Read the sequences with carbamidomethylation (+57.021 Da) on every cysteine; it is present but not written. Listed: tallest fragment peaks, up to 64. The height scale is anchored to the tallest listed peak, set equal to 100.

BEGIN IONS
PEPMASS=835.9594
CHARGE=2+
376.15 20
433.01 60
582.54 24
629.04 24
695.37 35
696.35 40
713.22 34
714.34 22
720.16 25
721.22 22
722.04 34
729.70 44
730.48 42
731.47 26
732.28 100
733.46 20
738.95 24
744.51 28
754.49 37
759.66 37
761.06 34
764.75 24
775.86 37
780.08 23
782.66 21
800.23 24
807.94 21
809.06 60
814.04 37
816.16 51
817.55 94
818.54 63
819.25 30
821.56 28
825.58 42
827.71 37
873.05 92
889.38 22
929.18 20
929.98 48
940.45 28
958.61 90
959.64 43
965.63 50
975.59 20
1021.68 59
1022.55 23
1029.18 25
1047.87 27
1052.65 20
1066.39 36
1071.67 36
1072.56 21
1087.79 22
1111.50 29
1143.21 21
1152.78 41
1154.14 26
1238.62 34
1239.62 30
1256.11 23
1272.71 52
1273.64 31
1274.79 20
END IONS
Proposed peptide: VLWNSIIIEAVGNDK, 99%
Modifications: none | Calculated mass: 1669.9039 Da | Error: +0.2 ppm | Share of listed intensity explained: 29% | Protein match: Thioredoxin reductase (KP509_30G053500, A0A8T2R2E8) | Location: 250-264 | Protein's organism: Ceratopteris richardii | Observed mass: 1669.904 Da
Peaks accounted for: 376.15 is y3 | 433.01 is y4 | 695.37 is b6-H2O | 696.35 is b6-NH3 | 713.22 is b6 | 732.28 is y7 | 733.46 is y7 iso1 | 940.45 is y9-H2O | 958.61 is y9 | 959.64 is y9 iso1 | 1071.67 is y10 | 1072.56 is y10 iso1 | 1238.62 is b11 | 1239.62 is b11 iso1 | 1272.71 is y12 | 1273.64 is y12 iso1

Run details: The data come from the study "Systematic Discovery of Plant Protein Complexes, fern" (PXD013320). The sample was taken from Ceratopteris richardii. Sample details: run type: fraction series; material: frond extract; extract: native extract, size exclusion chromatography. Peptides were generated by digestion with trypsin. Tandem mass spectra were obtained on Orbitrap Fusion. MS2 resolution: low (0.5 m/z tolerance).